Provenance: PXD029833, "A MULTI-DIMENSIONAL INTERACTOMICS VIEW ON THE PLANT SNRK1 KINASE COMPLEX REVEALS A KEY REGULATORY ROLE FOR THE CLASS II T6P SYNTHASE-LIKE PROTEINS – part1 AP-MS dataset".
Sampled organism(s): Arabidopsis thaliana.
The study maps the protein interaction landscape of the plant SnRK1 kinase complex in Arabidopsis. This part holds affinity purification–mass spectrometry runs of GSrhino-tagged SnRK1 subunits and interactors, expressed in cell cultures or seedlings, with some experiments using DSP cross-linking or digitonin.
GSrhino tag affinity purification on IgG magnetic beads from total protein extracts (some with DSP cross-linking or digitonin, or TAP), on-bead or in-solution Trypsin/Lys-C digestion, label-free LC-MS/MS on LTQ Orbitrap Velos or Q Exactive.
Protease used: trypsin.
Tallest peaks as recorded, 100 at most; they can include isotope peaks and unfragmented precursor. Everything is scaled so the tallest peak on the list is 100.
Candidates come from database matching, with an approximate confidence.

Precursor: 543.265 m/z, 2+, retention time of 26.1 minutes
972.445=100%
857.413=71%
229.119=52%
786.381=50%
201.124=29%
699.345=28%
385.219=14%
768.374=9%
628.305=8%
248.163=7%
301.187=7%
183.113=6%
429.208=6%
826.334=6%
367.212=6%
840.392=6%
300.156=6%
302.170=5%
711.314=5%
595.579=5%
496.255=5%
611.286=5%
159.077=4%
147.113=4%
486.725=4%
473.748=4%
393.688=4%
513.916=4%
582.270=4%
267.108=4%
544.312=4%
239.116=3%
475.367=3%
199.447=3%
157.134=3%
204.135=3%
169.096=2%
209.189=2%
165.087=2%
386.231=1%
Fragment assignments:
- 972.445: y9
- 857.413: y8
- 229.119: b2
- 786.381: y7
- 201.124: a2
- 699.345: y6
- 385.219: y3
- 768.374: y7-H2O
- 628.305: y5
- 248.163: y2
- 429.208: y8 2+
- 367.212: y3-H2O
- 840.392: y8-NH3
- 300.156: b3
- 496.255: y4-H2O
- 611.286: y5-NH3
- 159.077: int AS
- 147.113: y1
- 486.725: y9 2+
- 393.688: y7 2+
- 267.108: int EH
- 239.116: int HT
Suggested sequence: IDASANEHTK (99%)
PTMs: none | Calculated mass: 1084.5149 Da | Share of listed intensity explained: 86% | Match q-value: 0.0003 | Observed mass: 1084.515 Da